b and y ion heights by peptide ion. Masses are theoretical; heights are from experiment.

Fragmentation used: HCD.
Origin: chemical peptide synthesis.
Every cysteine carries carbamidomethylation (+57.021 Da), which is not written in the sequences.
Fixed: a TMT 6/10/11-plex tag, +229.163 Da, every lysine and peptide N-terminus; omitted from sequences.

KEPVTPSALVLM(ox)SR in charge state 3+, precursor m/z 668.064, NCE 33
- 175.119 / 10 y1
- 262.151 / 4 y2
- 294.218 / 4 b1^2
- 358.739 / 83 b2^2
- 407.265 / 15 b3^2
- 409.186 / 4 y3
- 456.800 / 69 b4^2
- 495.276 / 14 y9^2
- 507.323 / 100 b5^2
- 522.270 / 8 y4
- 545.800 / 5 y10^2
- 587.428 / 3 b1
- 599.366 / 13 b7^2
- 621.339 / 9 y5
- 634.884 / 28 b8^2
- 691.426 / 43 b9^2
- 716.471 / 8 b2
- 734.423 / 9 y6
- 740.961 / 37 b10^2
- 797.503 / 10 b11^2
- 805.460 / 6 y7
- 871.020 / 4 b12^2
- 912.592 / 7 b4
- 989.545 / 26 y9
- 1013.640 / 10 b5
- 1090.593 / 7 y10
- 1286.714 / 6 y12

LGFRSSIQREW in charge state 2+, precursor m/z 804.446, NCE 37
- 205.097 / 14 y1
- 343.254 / 50 b1
- 400.276 / 24 b2
- 439.258 / 6 b6^2
- 490.241 / 19 y3
- 495.800 / 7 b7^2
- 547.344 / 14 b3
- 559.830 / 23 b8^2
- 618.299 / 11 y4
- 633.323 / 14 y10^2
- 637.880 / 100 b9^2
- 702.401 / 96 b10^2
- 731.383 / 11 y5
- 818.416 / 16 y6
- 905.448 / 29 y7
- 990.593 / 7 b7
- 1118.652 / 13 b8
- 1265.639 / 6 y10

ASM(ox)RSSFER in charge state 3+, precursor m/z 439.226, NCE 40
- 175.119 / 100 y1
- 226.119 / 5 y3^2
- 301.207 / 30 b1
- 304.162 / 14 y2
- 346.192 / 2 b4^2
- 388.239 / 43 b2
- 391.201 / 13 y6^2
- 451.230 / 27 y3
- 535.275 / 2 b3
- 538.262 / 45 y4
- 625.294 / 56 y5

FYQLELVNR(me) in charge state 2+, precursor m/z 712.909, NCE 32
- 189.135 / 100 y1
- 303.178 / 14 y2
- 377.239 / 88 b1
- 402.246 / 8 y3
- 515.330 / 34 y4
- 540.302 / 27 b2
- 644.373 / 11 y5
- 668.361 / 29 b3
- 757.457 / 11 y6
- 781.445 / 14 b4
- 885.515 / 9 y7
- 910.487 / 18 b5
- 1023.571 / 7 b6
- 1048.579 / 7 y8

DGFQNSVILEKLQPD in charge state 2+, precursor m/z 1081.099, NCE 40
- 134.045 / 5 y1
- 231.098 / 30 y2
- 345.197 / 92 b1
- 402.219 / 64 b2
- 549.287 / 72 b3
- 677.346 / 65 b4
- 791.389 / 60 b5
- 829.498 / 17 y5
- 845.482 / 75 b11^2
- 878.421 / 95 b6
- 902.024 / 23 b12^2
- 958.541 / 10 y6
- 966.054 / 13 b13^2
- 977.489 / 100 b7
- 1071.625 / 12 y7
- 1090.573 / 67 b8
- 1184.709 / 4 y8
- 1203.657 / 33 b9
- 1332.700 / 34 b10

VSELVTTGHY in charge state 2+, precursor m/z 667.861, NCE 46
- 182.081 / 1 y1
- 319.140 / 12 y2
- 329.239 / 18 b1
- 376.162 / 3 y3
- 416.271 / 15 b2
- 477.209 / 2 y4
- 545.313 / 100 b3
- 578.257 / 1 y5
- 658.397 / 74 b4
- 757.466 / 25 b5
- 858.513 / 7 b6

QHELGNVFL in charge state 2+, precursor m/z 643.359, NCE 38
- 132.102 / 1 y1
- 279.170 / 11 y2
- 358.229 / 8 b1
- 369.211 / 26 b4^2
- 397.722 / 45 b5^2
- 454.743 / 100 b6^2
- 495.288 / 15 b2
- 504.277 / 15 b7^2
- 624.330 / 16 b3
- 737.414 / 4 b4
- 794.436 / 5 b5
- 908.479 / 14 b6
- 1007.547 / 2 b7

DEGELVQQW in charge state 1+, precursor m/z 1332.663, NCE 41
- 205.097 / 2 y1
- 345.197 / 26 b1
- 474.240 / 20 b2
- 531.261 / 27 b3
- 660.304 / 100 b4
- 773.388 / 26 b5
- 872.456 / 5 b6
- 1000.515 / 1 b7